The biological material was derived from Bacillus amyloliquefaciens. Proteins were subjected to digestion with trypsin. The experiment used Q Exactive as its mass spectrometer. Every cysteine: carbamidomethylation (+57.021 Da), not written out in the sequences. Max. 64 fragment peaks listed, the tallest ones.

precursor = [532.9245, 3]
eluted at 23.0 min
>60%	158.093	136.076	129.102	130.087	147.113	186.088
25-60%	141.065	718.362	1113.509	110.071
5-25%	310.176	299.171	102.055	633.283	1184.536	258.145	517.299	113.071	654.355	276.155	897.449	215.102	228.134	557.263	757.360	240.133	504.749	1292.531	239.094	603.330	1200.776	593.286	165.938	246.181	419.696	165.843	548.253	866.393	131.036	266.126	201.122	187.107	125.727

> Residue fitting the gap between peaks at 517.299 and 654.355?
The observed gap, 137.056, agrees with the residue mass of histidine (H), 137.059.

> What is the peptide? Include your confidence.
  NAINASENEHQIEK | 99%

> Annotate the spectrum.
158.093 (a2) | 129.102 (y1-H2O) | 130.087 (y1-NH3) | 147.113 (y1) | 186.088 (b2) | 1113.509 (y9) | 110.071 (imm(H)) | 299.171 (b3) | 102.055 (imm(E)) | 258.145 (y2-H2O) | 517.299 (y4) | 654.355 (y5) | 276.155 (y2) | 897.449 (y7) | 228.134 (IN internal) | 557.263 (y9++) | 548.253 (y9-H2O++) | 266.126 (HQ internal)

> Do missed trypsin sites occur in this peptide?
No missed sites.

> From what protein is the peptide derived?
Ketol-acid reductoisomerase (NADP(+)) (ilvC, A0AAP3YD68), residues 302 to 315.